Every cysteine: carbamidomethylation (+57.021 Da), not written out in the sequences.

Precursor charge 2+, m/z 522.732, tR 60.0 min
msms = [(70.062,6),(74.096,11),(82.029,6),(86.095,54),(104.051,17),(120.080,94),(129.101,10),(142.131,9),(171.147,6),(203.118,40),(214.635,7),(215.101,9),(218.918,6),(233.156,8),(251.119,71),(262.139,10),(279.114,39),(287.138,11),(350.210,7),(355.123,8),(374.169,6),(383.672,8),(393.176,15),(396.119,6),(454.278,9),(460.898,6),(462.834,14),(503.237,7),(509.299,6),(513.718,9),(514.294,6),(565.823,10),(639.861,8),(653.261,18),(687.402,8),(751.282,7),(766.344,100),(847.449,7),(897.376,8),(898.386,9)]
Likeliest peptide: FMLEMMDK
P(correct): 98%
Modifications: none; Monoisotopic mass: 1043.4490 Da; Explained intensity: 68%; Bonds covered: 5 of 7; Source protein: Ribulose-phosphate 3-epimerase (L484_017617, W9SGF0); Protein positions: 163-170; Observed mass: 1043.449 Da; Stretches of unproven order: E4-M5, D7-K8
Assignments:
86.095  immonium L/I
104.051  immonium M
120.080  immonium F
129.101  y1-H2O
251.119  a2
262.139  y2
279.114  b2
374.169  MLE internal
383.672  y6++
393.176  y3
503.237  b4-H2O
513.718  p-H2O++
653.261  y5
766.344  y6
897.376  y7
898.386  y7 M+1

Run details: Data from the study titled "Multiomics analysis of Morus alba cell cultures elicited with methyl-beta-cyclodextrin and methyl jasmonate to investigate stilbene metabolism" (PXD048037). Taxon: Morus alba. Experimental condition: material: suspension culture cells; extract: total protein, phenol extraction, tryptic digest. The digesting enzyme was trypsin. Setup: 6550 iFunnel Q-TOF LC/MS, CID.